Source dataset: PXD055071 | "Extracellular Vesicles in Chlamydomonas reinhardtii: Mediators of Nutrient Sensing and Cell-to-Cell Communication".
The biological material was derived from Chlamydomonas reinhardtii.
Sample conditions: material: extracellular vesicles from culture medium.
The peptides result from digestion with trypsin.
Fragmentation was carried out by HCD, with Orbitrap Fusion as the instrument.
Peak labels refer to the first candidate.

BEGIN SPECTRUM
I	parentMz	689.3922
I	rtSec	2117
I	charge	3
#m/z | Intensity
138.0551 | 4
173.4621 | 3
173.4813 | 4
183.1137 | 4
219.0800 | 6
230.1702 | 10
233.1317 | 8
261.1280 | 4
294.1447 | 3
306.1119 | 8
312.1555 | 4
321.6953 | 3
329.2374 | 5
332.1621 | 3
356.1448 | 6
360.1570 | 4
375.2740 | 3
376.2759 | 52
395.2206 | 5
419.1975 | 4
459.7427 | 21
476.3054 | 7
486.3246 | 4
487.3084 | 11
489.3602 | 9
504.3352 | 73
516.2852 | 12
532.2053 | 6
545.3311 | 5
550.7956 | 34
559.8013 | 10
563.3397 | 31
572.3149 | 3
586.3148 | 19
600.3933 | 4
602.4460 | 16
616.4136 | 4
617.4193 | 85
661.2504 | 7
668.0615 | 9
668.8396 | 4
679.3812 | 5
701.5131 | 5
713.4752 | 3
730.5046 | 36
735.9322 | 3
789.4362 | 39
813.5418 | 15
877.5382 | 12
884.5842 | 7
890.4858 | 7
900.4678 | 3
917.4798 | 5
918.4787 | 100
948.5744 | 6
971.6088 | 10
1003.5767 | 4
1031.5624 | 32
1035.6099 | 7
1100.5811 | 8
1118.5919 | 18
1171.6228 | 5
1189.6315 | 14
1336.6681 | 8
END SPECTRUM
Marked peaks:
* 376.2759 = y1
* 504.3352 = y2
* 617.4193 = y3
* 730.5046 = y4
* 877.5382 = y5
* 948.5744 = y6
* 1035.6099 = y7
* 329.2374 = b1
* 476.3054 = b2
* 563.3397 = b3
* 789.4362 = b5
* 918.4787 = b6
* 1031.5624 = b7
* 1118.5919 = b8
* 1189.6315 = b9
* 1336.6681 = b10
* 486.3246 = y2-H2O
* 487.3084 = y2-NH3
* 600.3933 = y3-NH3
* 713.4752 = y4-NH3
* 813.5418 = y5-CH4SO
* 971.6088 = y7-CH4SO
* 545.3311 = b3-H2O
* 900.4678 = b6-H2O
* 1100.5811 = b8-H2O
* 1171.6228 = b9-H2O
* 890.4858 = a6
* 668.0615 = parent-CH4SO(3+)
* 219.0800 = int AM[Oxidation]
* 233.1317 = int M[Oxidation]I-CO
* 261.1280 = int M[Oxidation]I
* 306.1119 = int SAM[Oxidation]
* 332.1621 = int FSP
* 356.1448 = int PEE
* 419.1975 = int ISAM[Oxidation]
* 230.1702 = whole tag
Candidate sequences:
  [TMT6plex]-VFSPEEISAM[Oxidation]ILQK[TMT6plex] [very strong, 99%]
Molecular formula: C88[13C]8H158N18[15N]2O27S
Precursor error: +0.6 ppm
Explained intensity: 76%
Backbone bonds with an ion: 12 of 13
Precursor neutral mass: 2065.155 Da